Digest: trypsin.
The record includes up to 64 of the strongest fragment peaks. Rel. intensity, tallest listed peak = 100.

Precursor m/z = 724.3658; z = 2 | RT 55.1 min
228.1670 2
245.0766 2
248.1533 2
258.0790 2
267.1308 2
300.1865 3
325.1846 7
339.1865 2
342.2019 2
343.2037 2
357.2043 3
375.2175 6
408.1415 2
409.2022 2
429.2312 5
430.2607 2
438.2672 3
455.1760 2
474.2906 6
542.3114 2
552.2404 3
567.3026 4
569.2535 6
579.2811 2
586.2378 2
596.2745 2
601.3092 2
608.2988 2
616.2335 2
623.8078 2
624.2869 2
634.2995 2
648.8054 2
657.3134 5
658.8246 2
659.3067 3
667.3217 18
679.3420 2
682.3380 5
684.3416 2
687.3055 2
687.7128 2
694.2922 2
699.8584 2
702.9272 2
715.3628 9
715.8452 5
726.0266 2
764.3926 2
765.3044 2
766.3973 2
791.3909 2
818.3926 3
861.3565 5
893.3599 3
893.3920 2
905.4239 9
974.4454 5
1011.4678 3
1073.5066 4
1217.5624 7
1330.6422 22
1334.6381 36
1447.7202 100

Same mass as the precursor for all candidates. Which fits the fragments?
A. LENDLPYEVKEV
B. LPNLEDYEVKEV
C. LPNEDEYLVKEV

LPNLEDYEVKEV, candidate B.

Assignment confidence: confident, 99%
Peak annotations: {"375.22": "y3", "474.29": "y4", "766.40": "y6", "1334.64": "y11", "325.18": "b3", "438.27": "b4", "567.30": "b5", "682.34": "b6", "974.45": "b8", "1073.51": "b9", "601.31": "b10^2", "1330.64": "b11", "357.20": "y3-H2O", "658.82": "y11-H2O^2", "659.31": "y11-NH3^2", "657.31": "b11-NH3^2", "715.36": "precursor-H2O^2", "715.85": "precursor-NH3^2", "1447.72": "precursor", "569.25": "internal PNLED"}